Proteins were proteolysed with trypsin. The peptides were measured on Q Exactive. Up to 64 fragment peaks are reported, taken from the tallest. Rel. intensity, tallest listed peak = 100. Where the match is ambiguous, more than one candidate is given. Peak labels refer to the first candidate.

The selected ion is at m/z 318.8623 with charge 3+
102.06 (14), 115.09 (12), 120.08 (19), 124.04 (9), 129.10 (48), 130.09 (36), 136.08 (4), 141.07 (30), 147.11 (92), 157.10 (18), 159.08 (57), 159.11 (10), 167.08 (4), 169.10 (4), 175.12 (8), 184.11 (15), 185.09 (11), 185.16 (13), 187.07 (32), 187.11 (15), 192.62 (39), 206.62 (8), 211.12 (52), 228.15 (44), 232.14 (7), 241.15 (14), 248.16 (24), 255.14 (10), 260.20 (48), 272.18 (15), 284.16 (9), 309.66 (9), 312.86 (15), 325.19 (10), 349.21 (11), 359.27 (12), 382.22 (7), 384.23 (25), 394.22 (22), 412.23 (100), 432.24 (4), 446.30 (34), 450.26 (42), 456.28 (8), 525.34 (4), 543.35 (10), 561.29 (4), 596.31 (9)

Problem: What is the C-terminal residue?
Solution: K = lysine.

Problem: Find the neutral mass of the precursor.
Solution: Result 953.565 Da; calc: (m/z − 1.00728) × 3.

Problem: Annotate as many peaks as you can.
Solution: y1 147.11 | y2 260.20 | y3 359.27 | y4 446.30 | y5 543.35 | y5 2+ 272.18 | b2 228.15 | b4 412.23 | b4 2+ 206.62 | b5 2+ 255.14 | b6 596.31 | y1-H2O 129.10 | y1-NH3 130.09 | y5-H2O 525.34 | b2-NH3 211.12 | b4-H2O 394.22 | a4 384.23 | precursor-H2O 3+ 312.86 | internal-PS-CO 157.10 | internal-SV-CO 159.11 | internal-PS-H2O 167.08 | internal-SV-H2O 169.10 | internal-PS 185.09 | internal-SV 187.11 | internal-PSV 284.16

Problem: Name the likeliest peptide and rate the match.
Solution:
1. ARPSPSVIK (confident, 99%)

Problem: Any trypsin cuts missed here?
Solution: None were missed.

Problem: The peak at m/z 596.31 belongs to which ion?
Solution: The peak at m/z 596.31 comes from b6, that is, the first 6 residues (ARPSPS), charge 1+.

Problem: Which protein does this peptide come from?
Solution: Heterochromatin protein 1-binding protein 3 (Hp1bp3, Q3TEA8), residues 510 to 518.